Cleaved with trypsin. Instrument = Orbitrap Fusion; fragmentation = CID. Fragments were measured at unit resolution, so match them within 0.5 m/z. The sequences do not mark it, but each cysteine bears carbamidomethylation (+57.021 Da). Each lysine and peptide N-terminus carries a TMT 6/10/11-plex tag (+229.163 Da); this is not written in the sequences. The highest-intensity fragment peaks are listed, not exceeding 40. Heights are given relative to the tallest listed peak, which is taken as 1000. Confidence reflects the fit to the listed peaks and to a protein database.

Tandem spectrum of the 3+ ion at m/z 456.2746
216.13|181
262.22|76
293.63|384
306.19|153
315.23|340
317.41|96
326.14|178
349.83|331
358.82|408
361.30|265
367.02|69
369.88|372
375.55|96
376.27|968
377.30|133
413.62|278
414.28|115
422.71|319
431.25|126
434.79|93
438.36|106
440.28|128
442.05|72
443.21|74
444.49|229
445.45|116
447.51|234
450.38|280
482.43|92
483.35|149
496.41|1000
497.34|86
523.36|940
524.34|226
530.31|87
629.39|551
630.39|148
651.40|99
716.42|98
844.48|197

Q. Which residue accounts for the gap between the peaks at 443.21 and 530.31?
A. Delta = 87.10; match: serine (S) (residue mass 87.03).

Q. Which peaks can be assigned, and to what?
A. 376.27 y1+, 523.36 y2+, 262.22 y2++, 651.40 y3+, 369.88 y4++, 443.21 b3+, 530.31 b4+, 629.39 b5+, 315.23 b5++, 716.42 b6+, 358.82 b6++, 844.48 b7+, 422.71 b7++, 496.41 b8++, 482.43 y7-H2O++, 306.19 b5-H2O++, 349.83 b6-H2O++, 450.38 parent-H2O+++, 377.30 y1+ isotope, 524.34 y2+ isotope, 630.39 b5+ isotope

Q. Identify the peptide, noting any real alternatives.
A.
- GVGSVSQFK (99%)

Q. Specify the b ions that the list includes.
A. b3, b4, b5, b6, b7 and b8.

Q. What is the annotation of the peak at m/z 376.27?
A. m/z 376.27 is y1+: the last residue (K), charge 1+.

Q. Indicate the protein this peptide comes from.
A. Rho GTPase-activating protein 21 (ARHGAP21, Q5T5U3), residues 576 to 584.

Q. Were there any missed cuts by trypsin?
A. Missed sites: 0.